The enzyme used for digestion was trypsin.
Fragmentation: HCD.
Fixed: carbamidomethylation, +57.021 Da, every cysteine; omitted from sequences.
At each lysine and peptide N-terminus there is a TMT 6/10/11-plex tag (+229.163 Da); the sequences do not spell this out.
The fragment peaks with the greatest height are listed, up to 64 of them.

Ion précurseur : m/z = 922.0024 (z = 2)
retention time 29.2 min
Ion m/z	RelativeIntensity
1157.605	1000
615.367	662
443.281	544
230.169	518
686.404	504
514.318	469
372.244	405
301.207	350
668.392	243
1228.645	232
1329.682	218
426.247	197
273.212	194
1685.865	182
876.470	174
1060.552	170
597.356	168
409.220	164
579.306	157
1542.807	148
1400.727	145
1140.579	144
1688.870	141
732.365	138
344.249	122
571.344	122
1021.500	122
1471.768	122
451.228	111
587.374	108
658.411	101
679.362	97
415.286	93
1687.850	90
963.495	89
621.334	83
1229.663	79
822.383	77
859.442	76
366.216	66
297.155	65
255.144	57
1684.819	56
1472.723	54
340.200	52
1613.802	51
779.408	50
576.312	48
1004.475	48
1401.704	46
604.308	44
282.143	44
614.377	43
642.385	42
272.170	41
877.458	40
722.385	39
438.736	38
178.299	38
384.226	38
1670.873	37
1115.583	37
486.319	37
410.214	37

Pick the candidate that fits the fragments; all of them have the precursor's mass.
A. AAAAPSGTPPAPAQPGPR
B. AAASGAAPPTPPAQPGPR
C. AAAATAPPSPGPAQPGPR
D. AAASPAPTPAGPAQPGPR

The answer is AAAATAPPSPGPAQPGPR, option C. The matched b and y ions number 11 for A, 9 for B, 21 for C and 10 for D.

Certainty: 99%
Peaks accounted for: [(230.169, "tag ion"), (255.144, "y2-17"), (272.170, "y2"), (273.212, "a1"), (282.143, "int PPS"), (297.155, "int PAQ"), (301.207, "b1"), (344.249, "a2"), (372.244, "b2"), (409.220, "y4-17"), (415.286, "a3"), (426.247, "y4"), (438.736, "y9^2"), (443.281, "b3"), (451.228, "int PGPAQ"), (514.318, "b4"), (579.306, "y12^2"), (587.374, "a5"), (597.356, "b5-18"), (615.367, "b5"), (658.411, "a6"), (668.392, "b6-18"), (686.404, "b6"), (722.385, "y7"), (779.408, "y8"), (859.442, "y9-17"), (876.470, "y9"), (963.495, "y10"), (1060.552, "y11"), (1140.579, "y12-17"), (1157.605, "y12"), (1228.645, "y13"), (1329.682, "y14"), (1400.727, "y15"), (1471.768, "y16"), (1542.807, "y17")]